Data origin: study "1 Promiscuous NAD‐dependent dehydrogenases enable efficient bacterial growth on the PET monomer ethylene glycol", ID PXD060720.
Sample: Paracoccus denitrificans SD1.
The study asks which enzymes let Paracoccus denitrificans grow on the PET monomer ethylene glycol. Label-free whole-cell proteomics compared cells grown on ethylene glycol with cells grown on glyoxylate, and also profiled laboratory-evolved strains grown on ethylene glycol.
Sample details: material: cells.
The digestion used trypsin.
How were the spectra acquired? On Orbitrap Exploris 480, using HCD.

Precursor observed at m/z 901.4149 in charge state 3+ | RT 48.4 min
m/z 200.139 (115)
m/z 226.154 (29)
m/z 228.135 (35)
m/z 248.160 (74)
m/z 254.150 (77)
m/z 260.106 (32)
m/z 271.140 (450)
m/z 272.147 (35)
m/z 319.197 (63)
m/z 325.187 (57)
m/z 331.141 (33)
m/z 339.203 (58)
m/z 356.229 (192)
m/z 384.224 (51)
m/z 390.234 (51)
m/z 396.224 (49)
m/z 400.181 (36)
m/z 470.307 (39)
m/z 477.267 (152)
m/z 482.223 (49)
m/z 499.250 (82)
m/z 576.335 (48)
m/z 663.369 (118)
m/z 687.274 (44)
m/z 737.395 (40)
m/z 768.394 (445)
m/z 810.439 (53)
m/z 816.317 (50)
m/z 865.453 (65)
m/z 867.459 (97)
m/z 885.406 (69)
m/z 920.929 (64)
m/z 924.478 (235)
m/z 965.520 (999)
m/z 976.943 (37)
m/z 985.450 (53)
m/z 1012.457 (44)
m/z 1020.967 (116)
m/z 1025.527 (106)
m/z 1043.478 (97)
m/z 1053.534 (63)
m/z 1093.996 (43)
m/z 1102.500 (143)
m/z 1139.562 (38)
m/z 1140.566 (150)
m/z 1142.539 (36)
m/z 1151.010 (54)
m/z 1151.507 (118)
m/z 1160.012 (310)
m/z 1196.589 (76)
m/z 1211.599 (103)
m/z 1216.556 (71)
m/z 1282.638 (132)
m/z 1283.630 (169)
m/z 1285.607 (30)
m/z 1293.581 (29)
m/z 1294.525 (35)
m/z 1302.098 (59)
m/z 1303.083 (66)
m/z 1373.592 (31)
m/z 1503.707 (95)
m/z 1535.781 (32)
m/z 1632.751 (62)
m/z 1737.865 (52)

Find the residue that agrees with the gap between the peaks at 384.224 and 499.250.
The match is aspartate (D): gap 115.026, residue mass 115.027.

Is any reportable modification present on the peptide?
None to report.

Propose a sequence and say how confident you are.
VGNIDYAEAHEGYSGNTGGFSVSAATK, very strong, 99%

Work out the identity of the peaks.
200.139	internal NI-CO
228.135	internal NI
248.160	y2+
271.140	b3+
319.197	y3+
356.229	a4+
384.224	b4+
390.234	y4+
400.181	internal GNID
477.267	y5+
482.223	b5-NH3+
499.250	b5+
576.335	y6+
663.369	y7+
810.439	y8+
867.459	y9+
885.406	y18++
920.929	y19++
924.478	y10+
976.943	y20-NH3++
985.450	y20++
1012.457	y21-NH3++
1020.967	y21++
1025.527	y11+
1093.996	y22-NH3++
1102.500	y22++
1139.562	y12+
1151.010	y23-H2O++
1151.507	y23-NH3++
1160.012	y23++
1196.589	y13+
1216.556	y24++
1283.630	y14+
1293.581	y26-NH3++
1302.098	y26++
1503.707	y16+
1632.751	y17+

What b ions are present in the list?
b3, b4 and b5.

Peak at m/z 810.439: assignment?
The m/z 810.439 peak is y8+, meaning the last 8 residues (FSVSAATK), charge 1+.

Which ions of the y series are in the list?
y2, y3, y4, y5, y6, y7, y8, y9, y10, y11, y12, y13, y14, y16, y17, y18, y19, y20, y21, y22, y23, y24 and y26.

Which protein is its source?
ATP-dependent zinc metalloprotease FtsH (ftsH, A1AZV8), residues 515 to 541.